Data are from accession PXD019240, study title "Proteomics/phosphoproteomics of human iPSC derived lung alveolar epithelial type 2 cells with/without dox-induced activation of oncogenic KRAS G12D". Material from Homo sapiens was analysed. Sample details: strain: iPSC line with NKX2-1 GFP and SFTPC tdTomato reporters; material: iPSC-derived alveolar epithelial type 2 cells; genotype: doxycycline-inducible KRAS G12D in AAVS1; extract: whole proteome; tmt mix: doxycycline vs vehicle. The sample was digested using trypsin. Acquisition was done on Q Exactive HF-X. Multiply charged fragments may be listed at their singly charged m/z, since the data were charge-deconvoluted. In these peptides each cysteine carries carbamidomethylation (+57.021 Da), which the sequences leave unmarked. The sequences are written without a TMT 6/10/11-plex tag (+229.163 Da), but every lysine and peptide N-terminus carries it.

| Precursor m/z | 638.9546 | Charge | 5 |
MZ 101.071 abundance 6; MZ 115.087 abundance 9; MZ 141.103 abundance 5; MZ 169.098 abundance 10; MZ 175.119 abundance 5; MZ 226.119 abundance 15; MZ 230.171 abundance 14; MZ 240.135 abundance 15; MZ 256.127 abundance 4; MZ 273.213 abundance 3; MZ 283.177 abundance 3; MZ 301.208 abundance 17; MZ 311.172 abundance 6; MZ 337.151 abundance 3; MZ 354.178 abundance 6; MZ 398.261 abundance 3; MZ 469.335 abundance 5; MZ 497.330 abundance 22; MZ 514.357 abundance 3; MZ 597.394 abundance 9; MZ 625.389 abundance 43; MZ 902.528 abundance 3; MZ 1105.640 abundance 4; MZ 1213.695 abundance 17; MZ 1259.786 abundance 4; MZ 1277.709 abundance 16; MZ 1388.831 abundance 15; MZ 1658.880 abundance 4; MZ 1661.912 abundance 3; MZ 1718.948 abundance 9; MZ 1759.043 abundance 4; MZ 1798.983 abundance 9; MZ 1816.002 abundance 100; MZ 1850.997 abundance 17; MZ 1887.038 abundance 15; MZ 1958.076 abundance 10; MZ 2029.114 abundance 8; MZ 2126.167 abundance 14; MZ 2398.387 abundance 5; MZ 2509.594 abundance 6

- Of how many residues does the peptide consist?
  25 residues in total.

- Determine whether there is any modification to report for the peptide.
  No, nothing to report.

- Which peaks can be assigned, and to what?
  175.119 y1 +R
902.528 y6
1259.786 y7 +K
1388.831 y8 +E
1718.948 y12
1816.002 y13 +P
1887.038 y14 +A
1958.076 y15 +A
2029.114 y16 +A
2126.167 y17 +P
301.208 b1 +A
398.261 b2 +P
497.330 b3 +V
625.389 b4 +Q
1798.983 y13-17
273.213 a1
469.335 a3
597.394 a4
141.103 internal PA-28
169.098 internal PA
226.119 internal QP
240.135 internal PAA
256.127 internal SPA
311.172 internal PAAA
354.178 internal QPQ
101.071 Q immonium
230.171 intact tag

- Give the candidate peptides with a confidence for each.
  APVQPQQSPAAAPGGTDEKPSGKER [confident, 99%]

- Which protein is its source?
  26S proteasome non-ATPase regulatory subunit 2 (PSMD2, Q13200), residues 9 to 33.

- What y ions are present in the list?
  y1, y6, y7, y8, y12, y13, y14, y15, y16 and y17.

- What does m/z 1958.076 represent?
  The ion y15 accounts for m/z 1958.076: the last 15 residues (AAPGGTDEKPSGKER), charge 1+.

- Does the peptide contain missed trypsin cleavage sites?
  No cut occurred after K23, so the count is 1.